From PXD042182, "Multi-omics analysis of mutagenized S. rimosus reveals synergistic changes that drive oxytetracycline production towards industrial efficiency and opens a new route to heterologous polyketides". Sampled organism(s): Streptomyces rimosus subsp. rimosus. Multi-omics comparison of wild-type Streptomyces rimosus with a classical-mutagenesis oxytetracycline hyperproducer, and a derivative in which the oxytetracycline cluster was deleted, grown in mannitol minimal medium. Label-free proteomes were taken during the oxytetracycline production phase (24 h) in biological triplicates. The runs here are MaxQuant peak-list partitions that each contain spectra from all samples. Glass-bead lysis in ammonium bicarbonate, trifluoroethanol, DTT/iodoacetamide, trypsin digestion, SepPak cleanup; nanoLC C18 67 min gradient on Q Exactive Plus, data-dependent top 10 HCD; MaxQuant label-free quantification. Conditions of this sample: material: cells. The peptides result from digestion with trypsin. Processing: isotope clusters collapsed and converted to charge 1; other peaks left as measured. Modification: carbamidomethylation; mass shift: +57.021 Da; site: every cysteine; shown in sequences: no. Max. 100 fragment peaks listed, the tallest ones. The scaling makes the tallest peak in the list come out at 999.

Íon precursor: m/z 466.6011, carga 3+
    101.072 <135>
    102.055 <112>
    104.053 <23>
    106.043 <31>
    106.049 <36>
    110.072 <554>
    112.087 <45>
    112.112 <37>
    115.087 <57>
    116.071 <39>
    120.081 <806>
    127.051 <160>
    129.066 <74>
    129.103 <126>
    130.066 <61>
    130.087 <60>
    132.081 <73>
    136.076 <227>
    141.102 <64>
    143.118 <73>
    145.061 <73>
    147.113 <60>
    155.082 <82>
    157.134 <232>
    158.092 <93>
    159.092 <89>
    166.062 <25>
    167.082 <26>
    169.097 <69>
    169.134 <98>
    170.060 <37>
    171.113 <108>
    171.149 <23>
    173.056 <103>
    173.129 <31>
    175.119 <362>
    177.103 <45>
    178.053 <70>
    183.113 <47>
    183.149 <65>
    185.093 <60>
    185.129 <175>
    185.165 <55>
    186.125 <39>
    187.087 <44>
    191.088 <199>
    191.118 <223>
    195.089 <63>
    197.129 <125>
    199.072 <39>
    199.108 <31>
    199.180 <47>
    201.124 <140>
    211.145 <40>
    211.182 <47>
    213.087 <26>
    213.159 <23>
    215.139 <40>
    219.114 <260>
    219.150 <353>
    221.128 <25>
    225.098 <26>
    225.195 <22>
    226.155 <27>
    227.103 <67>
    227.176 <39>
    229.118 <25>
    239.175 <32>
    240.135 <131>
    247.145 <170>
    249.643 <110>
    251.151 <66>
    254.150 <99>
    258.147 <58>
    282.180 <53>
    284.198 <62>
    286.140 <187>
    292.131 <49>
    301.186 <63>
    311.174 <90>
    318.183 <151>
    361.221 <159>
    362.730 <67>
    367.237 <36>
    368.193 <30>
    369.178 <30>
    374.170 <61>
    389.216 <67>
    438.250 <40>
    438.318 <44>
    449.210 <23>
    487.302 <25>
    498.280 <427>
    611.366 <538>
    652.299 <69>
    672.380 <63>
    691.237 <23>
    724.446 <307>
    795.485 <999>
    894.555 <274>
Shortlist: {"GDLAFVALLHSVR": "99%"}
PTMs: none; Molecular formula: C64H104N18O17; Error: -0.9 ppm; Intensity explained: 65%; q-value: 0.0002; Species: Streptomyces rimosus; Neutral mass: 1396.781 Da; Residues the ladder does not order: G1-D2, A4-F5, S11-V12
Fragment annotation: {"immonium H": 110.072, "immonium R-NH3": 112.087, "immonium F": 120.081, "int(VA-CO)": 143.118, "a2": 145.061, "int(LA-CO)": 157.134, "y1-NH3": 158.092, "int(VA)": 171.113, "b2": 173.056, "y1": 175.119, "int(LA)": 185.129, "int(AF-CO)": 191.118, "int(LL-CO)": 199.180, "int(DL-CO)": 201.124, "int(AF)": 219.114, "int(FV-CO)": 219.150, "int(HS)": 225.098, "int(LL)": 227.176, "int(DL)": 229.118, "int(FV)": 247.145, "y4(2+)": 249.643, "int(LH)": 251.151, "a3": 258.147, "int(VAL)": 284.198, "b3": 286.140, "int(AFV)": 318.183, "y3": 361.221, "y6(2+)": 362.730, "int(AFVA)": 389.216, "y4": 498.280, "y5": 611.366, "y6": 724.446, "y7": 795.485, "y8": 894.555}